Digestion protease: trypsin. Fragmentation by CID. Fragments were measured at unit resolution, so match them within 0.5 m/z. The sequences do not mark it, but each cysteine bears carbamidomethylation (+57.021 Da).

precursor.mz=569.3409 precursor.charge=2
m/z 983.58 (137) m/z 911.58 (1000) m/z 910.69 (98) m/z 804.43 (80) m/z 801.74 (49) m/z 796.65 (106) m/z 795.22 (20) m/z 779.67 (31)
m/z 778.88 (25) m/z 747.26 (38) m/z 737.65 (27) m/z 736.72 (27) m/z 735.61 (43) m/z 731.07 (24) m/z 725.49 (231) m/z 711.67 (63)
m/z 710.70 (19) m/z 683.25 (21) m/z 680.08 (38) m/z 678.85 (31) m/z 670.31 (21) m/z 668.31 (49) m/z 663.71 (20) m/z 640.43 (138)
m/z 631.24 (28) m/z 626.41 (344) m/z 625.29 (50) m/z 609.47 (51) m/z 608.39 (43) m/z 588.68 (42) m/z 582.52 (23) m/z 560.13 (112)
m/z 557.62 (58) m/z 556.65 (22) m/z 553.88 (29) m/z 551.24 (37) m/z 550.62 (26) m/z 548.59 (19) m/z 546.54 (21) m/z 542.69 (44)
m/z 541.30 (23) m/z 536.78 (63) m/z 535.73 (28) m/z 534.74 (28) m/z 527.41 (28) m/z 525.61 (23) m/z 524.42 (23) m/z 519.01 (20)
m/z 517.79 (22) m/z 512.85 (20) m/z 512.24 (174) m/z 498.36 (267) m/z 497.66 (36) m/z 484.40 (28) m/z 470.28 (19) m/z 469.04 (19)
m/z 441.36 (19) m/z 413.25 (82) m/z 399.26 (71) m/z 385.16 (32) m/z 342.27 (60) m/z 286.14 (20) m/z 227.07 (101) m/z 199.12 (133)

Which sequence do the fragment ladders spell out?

Precursor (2+) at m/z 569.3409: neutral mass 1136.667 Da.

Start at 19.018 (water plus a proton) and follow the y series from the C-terminus:
y? 498.36: +479.34 = a stretch that the mass alone does not identify
y? 626.41: +128.05 = K/Q
y? 725.49: +99.08 = V
y? 796.65: +71.16 = A
y? 911.58: +114.93 = D
The last y ion falls 226.09 short of MH+, which corresponds to possibly E + P, or L/I + L/I (order not shown)

b fragments, read from the N-terminus, starting with one proton (1.007):
b2 227.07: +226.06 = possibly E + P, or L/I + L/I (order not shown)
b3 342.27: +115.20 = D
b4 413.25: +70.98 = A
b5 512.24: +98.99 = V
b6 640.43: +128.19 = K/Q
b? 983.58: +343.15 = a stretch that the mass alone does not identify
Last b ion to whole peptide (MH+, less water): 136.08 = a stretch that the mass alone does not identify

These singly charged ions give only part of the sequence: <gap 226.06>DAV(K/Q)<gap 343.15><gap 136.08>.

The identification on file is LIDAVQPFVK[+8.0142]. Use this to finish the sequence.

226.06 Da is LI, whose residues add up to 226.168.
343.15 Da is PFV, whose residues add up to 343.190.
136.08 Da is K[+8.0142], whose residues add up to 136.109.
The peptide's calculated mass is 1136.668 Da.

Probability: 0.99
Identified fragments: 498.36 [y4], 626.41 [y5], 725.49 [y6], 796.65 [y7], 911.58 [y8], 227.07 [b2], 342.27 [b3], 413.25 [b4], 512.24 [b5], 640.43 [b6], 983.58 [b9], 608.39 [y5-18], 609.47 [y5-17], 199.12 [a2], 560.13 [parent-18^2]